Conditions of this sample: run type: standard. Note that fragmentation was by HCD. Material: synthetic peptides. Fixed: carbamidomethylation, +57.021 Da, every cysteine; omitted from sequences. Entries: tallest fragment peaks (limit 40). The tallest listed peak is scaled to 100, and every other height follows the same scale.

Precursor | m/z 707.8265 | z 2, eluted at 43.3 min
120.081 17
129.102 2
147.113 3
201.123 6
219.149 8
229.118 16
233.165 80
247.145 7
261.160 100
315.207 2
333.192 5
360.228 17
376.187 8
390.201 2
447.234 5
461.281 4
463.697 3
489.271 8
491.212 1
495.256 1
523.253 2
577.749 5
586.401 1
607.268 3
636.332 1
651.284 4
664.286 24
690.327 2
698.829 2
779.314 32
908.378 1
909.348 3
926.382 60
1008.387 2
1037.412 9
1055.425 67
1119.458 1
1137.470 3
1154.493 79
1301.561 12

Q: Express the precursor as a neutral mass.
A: By the relation M = (m/z − 1.00728) × 2, M is 1413.638 Da.

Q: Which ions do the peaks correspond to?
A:
ion	m/z
y1	147.113
y2	333.192
y3	447.234
y4	607.268
y5	664.286
y6	779.314
y7	926.382
y7 2+	463.697
y8	1055.425
y9	1154.493
y9 2+	577.749
y10	1301.561
y10 2+	651.284
b2	261.160
b3	360.228
b4	489.271
b5	636.332
y1-H2O	129.102
y7-H2O	908.378
y7-NH3	909.348
y8-H2O	1037.412
y9-NH3	1137.470
a2	233.165
internal VE-CO	201.123
internal FV-CO	219.149
internal VE	229.118
internal FV	247.145
internal FVE	376.187
internal VEFD	491.212
internal FVEF	523.253
immonium F	120.081

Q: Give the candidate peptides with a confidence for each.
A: IFVEFDGCNWK [99%]